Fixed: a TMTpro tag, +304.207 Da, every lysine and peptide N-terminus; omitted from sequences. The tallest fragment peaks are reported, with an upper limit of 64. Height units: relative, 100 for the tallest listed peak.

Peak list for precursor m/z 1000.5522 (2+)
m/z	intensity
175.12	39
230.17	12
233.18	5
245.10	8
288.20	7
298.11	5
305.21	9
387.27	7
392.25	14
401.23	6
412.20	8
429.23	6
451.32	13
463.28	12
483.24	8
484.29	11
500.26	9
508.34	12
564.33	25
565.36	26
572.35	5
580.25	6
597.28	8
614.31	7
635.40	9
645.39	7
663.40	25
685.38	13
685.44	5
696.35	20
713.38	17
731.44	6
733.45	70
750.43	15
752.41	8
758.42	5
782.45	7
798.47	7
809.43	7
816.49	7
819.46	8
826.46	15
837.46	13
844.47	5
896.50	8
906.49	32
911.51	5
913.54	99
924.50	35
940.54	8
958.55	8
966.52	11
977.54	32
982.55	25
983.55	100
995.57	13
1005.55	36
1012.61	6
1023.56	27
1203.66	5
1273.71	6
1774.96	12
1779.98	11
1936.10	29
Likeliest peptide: SATVSSSVPM[Oxidation]PAGGK
P(correct): 0.99
Other contenders: none found
Mods: oxidation on M10; Elemental formula: C73[13C]14H148N18[15N]4O28S; Monoisotopic mass: 1999.0905 Da; Precursor error: -0.3 ppm; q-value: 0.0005; Organism: Homo sapiens; Measured neutral mass: 1999.090 Da; Order taken from the database: P9-M10, P11-A12
Fragment matches: 305.21 (intact tag), 392.25 (b1+), 451.32 (y1+), 463.28 (b2+), 508.34 (y2+), 564.33 (b3+), 565.36 (y3+), 635.40 (a4+), 645.39 (b4-H2O+), 663.40 (b4+), 733.45 (y5+), 750.43 (b5+), 816.49 (y6-CH4SO+), 819.46 (b6-H2O+), 837.46 (b6+), 896.50 (a7+), 906.49 (b7-H2O+), 913.54 (y7-CH4SO+), 924.50 (b7+), 977.54 (y7+), 995.57 (a8+), 1005.55 (b8-H2O+), 1012.61 (y8-CH4SO+), 1023.56 (b8+), 1203.66 (b10-CH4SO+), 1273.71 (y11-CH4SO+)

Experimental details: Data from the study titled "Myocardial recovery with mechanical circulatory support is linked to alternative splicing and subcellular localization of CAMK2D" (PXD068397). The sample is from Homo sapiens. Enzyme: trypsin. Source instrument: Q Exactive HF-X. The peak lists were processed by MaxQuant, which moves fragments of known charge to their 1+ m/z.